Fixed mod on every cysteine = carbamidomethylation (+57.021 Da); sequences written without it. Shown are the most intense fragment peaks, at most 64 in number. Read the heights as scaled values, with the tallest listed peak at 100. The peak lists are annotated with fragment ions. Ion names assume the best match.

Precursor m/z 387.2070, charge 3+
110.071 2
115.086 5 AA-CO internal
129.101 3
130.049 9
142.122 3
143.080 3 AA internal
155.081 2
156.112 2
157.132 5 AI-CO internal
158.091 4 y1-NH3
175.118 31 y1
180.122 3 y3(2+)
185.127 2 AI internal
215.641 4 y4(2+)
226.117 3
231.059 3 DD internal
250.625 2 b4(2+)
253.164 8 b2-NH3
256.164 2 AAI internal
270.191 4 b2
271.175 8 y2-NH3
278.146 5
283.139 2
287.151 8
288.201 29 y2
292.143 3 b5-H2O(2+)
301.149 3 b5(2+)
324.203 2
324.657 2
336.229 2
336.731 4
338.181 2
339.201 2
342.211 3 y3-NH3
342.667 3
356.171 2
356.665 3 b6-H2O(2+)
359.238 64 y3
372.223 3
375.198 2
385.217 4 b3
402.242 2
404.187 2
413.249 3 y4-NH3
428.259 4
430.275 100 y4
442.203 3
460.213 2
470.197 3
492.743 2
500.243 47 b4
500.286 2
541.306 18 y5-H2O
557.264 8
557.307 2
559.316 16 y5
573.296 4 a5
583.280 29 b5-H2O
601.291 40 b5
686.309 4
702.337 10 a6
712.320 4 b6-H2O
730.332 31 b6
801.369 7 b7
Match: LRDDTEAAIR - secure
Mods: none; Theoretical neutral mass: 1158.5993 Da; Precursor error: -0.1 ppm; Share of listed intensity explained: 84%; Backbone bonds with an ion: 8 of 9; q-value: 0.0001; Protein: Neurofilament medium polypeptide (NEFM, P07197); Position in protein: 195-204; Protein's organism: Homo sapiens; Neutral mass: 1158.599 Da

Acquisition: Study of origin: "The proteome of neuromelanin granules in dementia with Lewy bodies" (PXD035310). Sample organism: Homo sapiens. Digestion was done with trypsin. Acquisition: HCD on Orbitrap Fusion Lumos.